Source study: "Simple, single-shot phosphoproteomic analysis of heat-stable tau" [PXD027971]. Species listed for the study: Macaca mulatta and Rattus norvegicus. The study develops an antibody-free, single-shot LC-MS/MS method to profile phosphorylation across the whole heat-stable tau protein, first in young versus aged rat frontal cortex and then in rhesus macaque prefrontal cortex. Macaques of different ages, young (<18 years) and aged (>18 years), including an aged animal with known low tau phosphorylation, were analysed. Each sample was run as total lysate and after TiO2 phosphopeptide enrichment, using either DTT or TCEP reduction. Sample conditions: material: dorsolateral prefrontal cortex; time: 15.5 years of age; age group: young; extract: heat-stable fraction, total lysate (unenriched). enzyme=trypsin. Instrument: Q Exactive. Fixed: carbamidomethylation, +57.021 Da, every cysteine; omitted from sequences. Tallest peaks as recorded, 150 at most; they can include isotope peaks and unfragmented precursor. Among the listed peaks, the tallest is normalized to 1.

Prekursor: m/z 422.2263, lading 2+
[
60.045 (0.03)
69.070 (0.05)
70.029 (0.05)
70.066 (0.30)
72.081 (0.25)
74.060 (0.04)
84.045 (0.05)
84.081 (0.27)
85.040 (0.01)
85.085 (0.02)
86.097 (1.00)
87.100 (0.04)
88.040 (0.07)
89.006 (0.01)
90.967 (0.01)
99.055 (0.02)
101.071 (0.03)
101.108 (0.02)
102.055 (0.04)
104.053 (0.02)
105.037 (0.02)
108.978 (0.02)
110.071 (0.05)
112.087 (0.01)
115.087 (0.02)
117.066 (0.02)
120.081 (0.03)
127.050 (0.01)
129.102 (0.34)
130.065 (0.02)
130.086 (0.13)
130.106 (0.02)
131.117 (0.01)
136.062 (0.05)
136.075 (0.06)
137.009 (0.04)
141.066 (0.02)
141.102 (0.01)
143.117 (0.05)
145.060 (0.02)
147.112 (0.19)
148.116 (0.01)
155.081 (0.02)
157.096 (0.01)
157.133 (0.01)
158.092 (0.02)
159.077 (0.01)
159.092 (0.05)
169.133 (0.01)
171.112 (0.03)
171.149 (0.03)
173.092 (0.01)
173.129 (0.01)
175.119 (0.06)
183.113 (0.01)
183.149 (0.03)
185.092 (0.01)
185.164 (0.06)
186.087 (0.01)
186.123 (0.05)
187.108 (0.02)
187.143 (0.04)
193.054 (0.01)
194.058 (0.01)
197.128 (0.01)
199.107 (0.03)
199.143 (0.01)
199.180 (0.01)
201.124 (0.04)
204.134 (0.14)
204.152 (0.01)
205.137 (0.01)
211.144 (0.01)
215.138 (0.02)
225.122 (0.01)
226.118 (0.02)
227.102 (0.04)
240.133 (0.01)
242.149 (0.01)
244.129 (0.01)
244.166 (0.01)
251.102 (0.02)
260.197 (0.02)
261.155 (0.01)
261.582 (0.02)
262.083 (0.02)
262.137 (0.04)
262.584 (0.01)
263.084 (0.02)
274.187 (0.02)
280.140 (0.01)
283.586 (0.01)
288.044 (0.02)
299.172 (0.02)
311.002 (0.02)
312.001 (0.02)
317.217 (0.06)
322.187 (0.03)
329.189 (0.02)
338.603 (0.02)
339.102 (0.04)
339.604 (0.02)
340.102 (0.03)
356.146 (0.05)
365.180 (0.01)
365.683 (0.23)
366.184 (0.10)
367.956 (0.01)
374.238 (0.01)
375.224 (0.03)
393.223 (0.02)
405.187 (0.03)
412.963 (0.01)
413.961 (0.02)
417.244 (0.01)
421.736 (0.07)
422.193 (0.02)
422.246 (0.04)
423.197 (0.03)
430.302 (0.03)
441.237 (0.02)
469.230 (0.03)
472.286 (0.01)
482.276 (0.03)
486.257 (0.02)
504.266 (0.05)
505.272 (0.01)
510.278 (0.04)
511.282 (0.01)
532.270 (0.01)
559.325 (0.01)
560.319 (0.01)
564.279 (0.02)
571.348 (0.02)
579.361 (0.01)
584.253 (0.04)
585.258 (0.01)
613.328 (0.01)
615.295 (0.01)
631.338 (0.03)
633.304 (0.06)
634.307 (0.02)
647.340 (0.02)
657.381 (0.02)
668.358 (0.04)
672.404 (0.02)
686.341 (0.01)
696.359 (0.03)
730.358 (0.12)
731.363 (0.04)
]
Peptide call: IPEEIDK - 0.99
Precursor mass error: -0.6 ppm
Matched intensity: 55%
Observed mass: 842.438 Da
Order taken from the database: none
Fragment assignments: 147.112: y1 +K, 262.137: y2 +D, 375.224: y3 +I, 504.266: y4 +E, 633.304: y5 +E, 730.358: y6 +P, 365.683: y6(2+), 211.144: b2 +IP, 469.230: b4 +EE, 129.102: y1-H2O, 130.086: y1-NH3, 244.129: y2-H2O, 486.257: y4-H2O, 615.295: y5-H2O, 183.149: a2, 199.107: internal-PE-CO, 227.102: internal-PE, 356.146: internal-PEE, 584.253: internal-PEEID, 70.066: imm. P, 84.045: imm. E-H2O, 84.081: imm. K-NH3, 86.097: imm. L/I, 88.040: imm. D, 101.108: imm. K, 102.055: imm. E, 85.085: imm. K-NH3 13C, 87.100: imm. L/I 13C, 130.106: y1-H2O 13C, 148.116: y1 13C, 366.184: y6(2+) 13C, 505.272: y4 13C, 585.258: internal-PEEID 13C, 634.307: y5 13C, 731.363: y6 13C